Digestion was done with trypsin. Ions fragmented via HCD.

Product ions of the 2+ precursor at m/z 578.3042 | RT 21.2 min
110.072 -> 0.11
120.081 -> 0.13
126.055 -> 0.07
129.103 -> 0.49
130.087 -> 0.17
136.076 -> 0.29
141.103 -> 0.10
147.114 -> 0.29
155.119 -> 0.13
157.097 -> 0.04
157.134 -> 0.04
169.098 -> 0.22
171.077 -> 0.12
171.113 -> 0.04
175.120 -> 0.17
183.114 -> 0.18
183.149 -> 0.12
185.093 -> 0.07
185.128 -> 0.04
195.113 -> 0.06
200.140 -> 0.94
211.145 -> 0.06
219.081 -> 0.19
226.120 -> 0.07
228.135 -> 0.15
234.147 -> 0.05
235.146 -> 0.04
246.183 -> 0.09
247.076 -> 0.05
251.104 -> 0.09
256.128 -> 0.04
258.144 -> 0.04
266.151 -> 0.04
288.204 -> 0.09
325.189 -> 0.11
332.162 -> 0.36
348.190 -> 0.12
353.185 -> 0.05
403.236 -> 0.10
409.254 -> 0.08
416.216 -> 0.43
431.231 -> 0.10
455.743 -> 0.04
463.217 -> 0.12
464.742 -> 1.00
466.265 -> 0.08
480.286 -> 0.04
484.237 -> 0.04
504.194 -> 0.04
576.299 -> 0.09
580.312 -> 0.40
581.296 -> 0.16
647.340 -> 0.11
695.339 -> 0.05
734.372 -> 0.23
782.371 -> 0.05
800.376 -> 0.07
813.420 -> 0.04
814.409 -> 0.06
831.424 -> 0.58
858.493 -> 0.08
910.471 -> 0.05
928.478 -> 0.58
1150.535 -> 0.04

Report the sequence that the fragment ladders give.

The precursor at m/z 578.3042 with charge 2+ has a neutral mass of 1154.594 Da.

Beginning at water plus a proton (19.018), read the y ions from the C-terminus:
y1 147.114: +128.096 = K
y2 234.147: +87.033 = S
y3 348.190: +114.043 = N
y4 463.217: +115.027 = D
y5 576.299: +113.082 = L/I
y6 647.340: +71.041 = A
y7 734.372: +87.032 = S
y8 831.424: +97.052 = P
y9 928.478: +97.054 = P
Gap between the last y ion and the whole peptide (MH+): 227.12 = maybe A + R, or L/I + N, or Q + V; order not shown

b ladder, read from the N-terminal end, beginning with a proton (1.007):
b2 228.135: +227.128 = maybe A + R, or L/I + N, or Q + V; order not shown
b3 325.189: +97.054 = P
b 580.312: +255.123 = a gap of unknown composition

Together the steps give [227.128 Da]PPSALDNSK, with each open stretch written as its mass. Mass does not tell L from I, so L stands for either.

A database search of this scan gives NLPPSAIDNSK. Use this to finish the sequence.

227.128 = NL (calculated 227.127)
The whole peptide comes to 1154.593 Da, against 1154.594 measured.

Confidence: 99%
Labelled peaks: 464.742 = y9^2 | 200.140 = a2 | 831.424 = y8 | 928.478 = y9 | 129.103 = y1-H2O | 416.216 = y8^2 | 580.312 = b6 | 147.114 = y1 | 734.372 = y7 | 130.087 = y1-NH3 | 581.296 = int. PPSAID | 228.135 = b2 | 463.217 = y4 | 348.190 = y3 | 183.149 = int. LP-CO | 325.189 = b3 | 647.340 = y6 | 576.299 = y5 | 466.265 = int. PPSAI | 185.093 = int. PS | 211.145 = int. LP | 195.113 = int. PP | 910.471 = y9-H2O | 234.147 = y2 | 353.185 = int. PPSA | 813.420 = y8-H2O | 157.134 = int. AI-CO | 256.128 = int. PSA | 185.128 = int. AI | 157.097 = int. PS-CO